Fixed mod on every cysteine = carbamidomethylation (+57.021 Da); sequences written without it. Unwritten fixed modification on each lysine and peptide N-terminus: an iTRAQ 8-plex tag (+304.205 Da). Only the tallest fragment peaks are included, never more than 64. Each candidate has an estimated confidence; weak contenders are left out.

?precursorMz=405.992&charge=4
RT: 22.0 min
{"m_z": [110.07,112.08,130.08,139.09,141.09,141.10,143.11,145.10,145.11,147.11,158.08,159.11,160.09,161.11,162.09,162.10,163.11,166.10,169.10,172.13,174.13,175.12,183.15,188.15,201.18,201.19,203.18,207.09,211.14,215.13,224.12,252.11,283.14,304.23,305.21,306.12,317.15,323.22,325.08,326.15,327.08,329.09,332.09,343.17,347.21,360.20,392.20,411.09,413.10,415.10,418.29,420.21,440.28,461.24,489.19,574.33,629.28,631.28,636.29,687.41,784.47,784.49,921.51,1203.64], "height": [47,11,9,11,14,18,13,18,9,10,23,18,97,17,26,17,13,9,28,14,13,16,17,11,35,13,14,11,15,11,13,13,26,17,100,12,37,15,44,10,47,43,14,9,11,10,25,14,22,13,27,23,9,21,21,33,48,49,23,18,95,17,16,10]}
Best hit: LPANHPLLTGQR (confidence 99%)
PTMs: only the fixed ones; Chemical formula: C65[13C]7H121N22[15N]O19; Calculated monoisotopic mass: 1619.9414 Da; Intensity explained: 29%; Bond coverage: 8 of 11; Protein match: V-type proton ATPase catalytic subunit A (Atp6v1a, P50516); Protein positions: 221-232; Species: Mus musculus; Precursor neutral mass: 1619.939 Da; Residues whose order the peaks leave open: P2-N4, G10-Q11
Fragment matches: y1 175.12; y3 360.20; y4 461.24; y5 574.33; y6 687.41; y7 784.47; y8 921.51; y11 1203.64; b1 418.29; y3-NH3 343.17; internal PAN 283.14; Imm-H 110.07; whole tag 305.21

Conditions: Organism: Mus musculus. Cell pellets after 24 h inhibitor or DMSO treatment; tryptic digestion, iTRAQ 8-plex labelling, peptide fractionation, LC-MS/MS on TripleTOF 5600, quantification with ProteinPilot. Sample details: material: cultured fibroblast cells; time: 24 h treatment; medium: DMEM with 10% fetal bovine serum; mixed in run: normal NIH-3T3 and Ras-transformed NIH-3T3 cells treated with vehicle (DMSO), geldanamycin, PU-H71 or pochoxime A. The enzyme used for digestion was trypsin. The experiment used TripleTOF 5600 as its mass spectrometer.